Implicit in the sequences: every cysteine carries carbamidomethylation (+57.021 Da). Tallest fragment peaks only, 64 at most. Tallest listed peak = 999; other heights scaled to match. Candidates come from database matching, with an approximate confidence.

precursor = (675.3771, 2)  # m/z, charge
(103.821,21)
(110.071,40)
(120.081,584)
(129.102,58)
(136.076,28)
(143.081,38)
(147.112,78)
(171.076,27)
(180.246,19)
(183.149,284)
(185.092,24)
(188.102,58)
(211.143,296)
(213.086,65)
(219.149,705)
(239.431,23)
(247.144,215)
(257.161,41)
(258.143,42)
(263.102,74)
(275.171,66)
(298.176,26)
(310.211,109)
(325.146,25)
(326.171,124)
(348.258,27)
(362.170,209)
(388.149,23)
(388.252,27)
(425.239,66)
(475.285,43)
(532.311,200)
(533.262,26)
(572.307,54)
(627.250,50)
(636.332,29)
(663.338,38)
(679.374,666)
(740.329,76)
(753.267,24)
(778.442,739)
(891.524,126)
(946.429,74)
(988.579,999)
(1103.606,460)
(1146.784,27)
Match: VFDPIVFGSIQK
Probability: 99%
Alternative assignments: none in contention
Modified residues: none
Intensity explained: 90%
Bond coverage: 10 of 11
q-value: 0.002
Source protein: Type IX secretion system membrane protein, PorP/SprF family (SAMN05444388_101236, A0A1M5G4C5)
Measured neutral mass: 1348.740 Da
Cleavage: one end was not made by the enzyme
Explained peaks: 120.081 = imm. F, 129.102 = y1-H2O, 147.112 = y1, 183.149 = internal-PI-CO, 185.092 = internal-DP-CO, 211.143 = internal-PI, 213.086 = internal-DP, 219.149 = a2, 247.144 = b2, 257.161 = y2-H2O, 258.143 = y2-NH3, 263.102 = internal-FD, 275.171 = y2, 310.211 = internal-PIV, 326.171 = internal-DPI, 362.170 = b3, 388.252 = y3, 425.239 = internal-DPIV, 475.285 = y4, 532.311 = y5, 572.307 = b5, 679.374 = y6, 778.442 = y7, 891.524 = y8, 988.579 = y9, 1103.606 = y10

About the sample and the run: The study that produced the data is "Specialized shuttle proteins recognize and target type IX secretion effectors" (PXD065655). Sample species: Flavobacterium johnsoniae. The study asks which PorP/SprF-like shuttle proteins recognize Type B C-terminal domains (CTDs) of type IX secretion substrates in Flavobacterium johnsoniae. Strains producing sfGFP fused to various CTDs, or periplasmic sfGFP as a control, were cross-linked and anti-GFP pull-downs were analysed by label-free quantitative proteomics, with three biological replicates each injected three times. Sample conditions: strain: CJ1827 (streptomycin-resistant derivative of ATCC 17061); material: cell lysate; medium: Casitone Yeast Extract (CYE); extract: anti-GFP co-immunoprecipitation after DSSO cross-linking. The proteins had been digested by trypsin. The measurements were made on Q Exactive Plus. Charge deconvolution was applied to those fragments whose charge was readable.